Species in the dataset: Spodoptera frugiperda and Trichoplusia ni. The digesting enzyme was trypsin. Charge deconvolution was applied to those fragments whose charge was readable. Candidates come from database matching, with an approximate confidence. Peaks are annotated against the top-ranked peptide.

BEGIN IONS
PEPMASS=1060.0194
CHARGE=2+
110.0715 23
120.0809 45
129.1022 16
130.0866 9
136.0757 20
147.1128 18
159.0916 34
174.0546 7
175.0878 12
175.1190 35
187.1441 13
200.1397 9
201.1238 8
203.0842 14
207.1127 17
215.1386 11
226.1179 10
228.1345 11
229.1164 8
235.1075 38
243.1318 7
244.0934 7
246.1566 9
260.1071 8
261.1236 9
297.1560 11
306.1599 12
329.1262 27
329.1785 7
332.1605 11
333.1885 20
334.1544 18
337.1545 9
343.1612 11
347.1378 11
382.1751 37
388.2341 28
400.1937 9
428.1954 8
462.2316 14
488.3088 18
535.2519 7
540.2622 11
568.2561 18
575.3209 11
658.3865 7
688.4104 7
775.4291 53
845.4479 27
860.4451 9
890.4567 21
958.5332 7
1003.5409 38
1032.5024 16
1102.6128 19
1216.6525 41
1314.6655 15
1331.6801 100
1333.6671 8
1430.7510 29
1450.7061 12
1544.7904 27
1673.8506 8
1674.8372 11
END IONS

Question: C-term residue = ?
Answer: R = arginine.

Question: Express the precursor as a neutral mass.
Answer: Neutral mass = 2 × (m/z − 1.00728) = 2118.024 Da.

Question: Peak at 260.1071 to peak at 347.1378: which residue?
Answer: A difference of 87.0307 is observed; it matches serine (S), residue mass 87.0320.

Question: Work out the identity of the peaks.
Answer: y1 +R at 175.1190, y2 +A at 246.1566, y3 +S at 333.1885, y4 +E at 462.2316, y5 +L at 575.3209, y7 +SL at 775.4291, y8 +D at 890.4567, y9 +L at 1003.5409, y10 +V at 1102.6128, y11 +N at 1216.6525, y12 +N[Deamidated] at 1331.6801, y13 +V at 1430.7510, y14 +N at 1544.7904, y15 +E at 1673.8506, b2 +MA at 203.0842, b3 +G at 260.1071, b4 +S at 347.1378, y12-NH3 at 1314.6655, b4-H2O at 329.1262, b5-H2O at 428.1954, a2 at 175.0878, internal SL at 201.1238, internal LE-CO at 215.1386, internal VE at 229.1164, internal LE at 243.1318, internal EN at 244.0934, internal VEN at 343.1612, y15 isotope at 1674.8372

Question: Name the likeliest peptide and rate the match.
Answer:
1) MAGSVENVN[Deamidated]NVLDSLLESAR, 0.95